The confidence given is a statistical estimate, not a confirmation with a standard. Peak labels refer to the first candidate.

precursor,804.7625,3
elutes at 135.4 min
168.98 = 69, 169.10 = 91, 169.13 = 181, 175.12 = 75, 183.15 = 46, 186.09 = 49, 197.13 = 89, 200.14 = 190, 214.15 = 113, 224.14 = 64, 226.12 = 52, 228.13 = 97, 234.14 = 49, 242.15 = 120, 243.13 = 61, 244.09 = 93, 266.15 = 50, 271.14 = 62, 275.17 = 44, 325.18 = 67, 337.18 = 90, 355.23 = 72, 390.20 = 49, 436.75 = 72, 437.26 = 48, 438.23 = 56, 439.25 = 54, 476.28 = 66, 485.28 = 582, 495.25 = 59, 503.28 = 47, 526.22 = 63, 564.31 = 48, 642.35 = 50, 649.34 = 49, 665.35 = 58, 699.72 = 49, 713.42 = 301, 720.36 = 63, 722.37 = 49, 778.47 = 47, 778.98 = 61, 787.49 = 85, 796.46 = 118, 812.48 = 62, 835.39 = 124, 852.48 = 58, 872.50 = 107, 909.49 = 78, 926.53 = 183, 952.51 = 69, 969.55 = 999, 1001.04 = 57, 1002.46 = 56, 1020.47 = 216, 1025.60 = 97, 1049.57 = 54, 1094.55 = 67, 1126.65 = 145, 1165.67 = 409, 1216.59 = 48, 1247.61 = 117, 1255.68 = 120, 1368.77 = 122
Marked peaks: 175.12 [y1 +R]; 476.28 [y4 +TVT]; 872.50 [y7 +PWI]; 436.75 [y7^2+]; 969.55 [y8 +P]; 485.28 [y8^2+]; 1165.67 [y10 +PV]; 228.13 [b2 +NL]; 325.18 [b3 +P]; 564.31 [b6 +PAA]; 665.35 [b7 +T]; 722.37 [b8 +G]; 1247.61 [b14]; 952.51 [y8-17]; 200.14 [a2]; 169.10 [PA internal]; 169.13 [PV-28 internal]; 186.09 [GQ internal]; 197.13 [PV internal]; 226.12 [QP internal]; 244.09 [GAD internal]; 266.15 [PPA internal]; 337.18 [PPAA internal]; 438.23 [PPAAT internal]; 495.25 [PPAATG internal]; 526.22 [PGADGQ internal]
Best candidate: NLPPAATGPGADGQPVPPWITVTR
Certainty: fairly high
PTMs: none
Elemental formula: C109H170N30O32
Monoisotopic mass: 2411.2597 Da
Explained intensity: 55%
Bonds covered: 10 of 23
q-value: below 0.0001
From protein: CRACD like (CRACDL, A0A1D5Q703)
Position in protein: 907-930
Taxon: Macaca mulatta
Measured neutral mass: 2411.266 Da

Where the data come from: Organisms in this study: Macaca mulatta and Rattus norvegicus. Experimental condition: material: dorsolateral prefrontal cortex; time: 15.5 years of age; age group: young; extract: heat-stable fraction, total lysate (unenriched). Proteolytic enzyme: trypsin. Spectrometer: Q Exactive.